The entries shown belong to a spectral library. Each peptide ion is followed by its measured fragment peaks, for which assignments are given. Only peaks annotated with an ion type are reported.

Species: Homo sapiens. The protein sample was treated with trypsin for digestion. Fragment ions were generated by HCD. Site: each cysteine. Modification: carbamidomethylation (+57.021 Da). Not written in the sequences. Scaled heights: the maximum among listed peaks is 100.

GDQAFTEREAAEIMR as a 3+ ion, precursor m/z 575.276
120.082: 12 = Imm-F
145.062: 10 = a2+
158.093: 2 = y1-NH3+
172.109: 2 = internal QA-CO
173.057: 24 = b2+
175.120: 14 = y1+
200.104: 2 = internal QA
244.094: 6 = internal DQ
273.120: 3 = a3+
283.105: 6 = b3-H2O+
284.087: 3 = b3-NH3+
289.134: 5 = y2-NH3+
301.116: 22 = b3+
306.161: 5 = y2+
344.160: 3 = a4+
354.142: 2 = b4-H2O+
372.153: 10 = b4+
419.246: 12 = y3+
488.258: 16 = y8++
543.773: 2 = y9-H2O++
548.288: 9 = y4+
552.781: 12 = y9++
569.606: 3 = p-NH3+++
594.303: 3 = y10-H2O++
603.305: 60 = y10++
619.327: 15 = y5+
667.835: 8 = y11-H2O++
676.839: 99 = y11++
690.362: 10 = y6+
712.358: 100 = y12++
767.386: 3 = y13-H2O++
767.875: 33 = y13-NH3++
776.387: 24 = y13++
776.888: 25 = y13++ isotope
819.410: 7 = y7+
958.477: 3 = y8-NH3+
Assignment confidence: 99%

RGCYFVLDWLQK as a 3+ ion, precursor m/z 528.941
185.165: 5 = internal VL-CO
201.123: 8 = internal LD-CO
213.159: 3 = internal VL
229.118: 6 = internal LD
242.150: 6 = internal LQ
257.161: 11 = y2-H2O+
258.144: 18 = y2-NH3+
274.118: 6 = internal DW-CO
275.171: 16 = y2+
300.172: 3 = internal WL
302.113: 13 = internal DW
346.166: 3 = a3+
374.160: 37 = b3+
388.254: 15 = y3+
415.198: 19 = internal LDW
509.229: 43 = a4+
514.267: 2 = internal VLDW
537.224: 100 = b4+
557.312: 2 = y4-NH3+
574.333: 28 = y4+
656.294: 40 = a5+
684.292: 88 = b5+
689.362: 40 = y5+
755.365: 32 = a6+
783.359: 44 = b6+
802.445: 56 = y6+
901.511: 25 = y7+
1011.462: 12 = b8+
Assignment confidence: 99%

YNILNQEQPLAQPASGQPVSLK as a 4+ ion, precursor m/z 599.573
101.072: 55 = Imm-Q
102.056: 30 = Imm-E
129.103: 22 = y1-H2O+
130.087: 15 = y1-NH3+
136.076: 53 = Imm-Y
147.113: 29 = y1+
260.198: 15 = y2+
278.115: 100 = b2+
282.182: 41 = internal PLA
347.230: 29 = y3+
372.152: 14 = internal NQE
391.199: 67 = b3+
410.241: 67 = internal QPLA
441.209: 14 = internal PASGQ
492.282: 31 = y10++
504.284: 35 = b4+
543.352: 100 = y5+
618.330: 15 = b5+
671.418: 19 = y6+
696.899: 29 = y14++
729.354: 16 = b6-NH3+
746.391: 16 = b6+
815.465: 96 = y8+
983.555: 83 = y10+
1003.492: 21 = b8+
Assignment confidence: 99%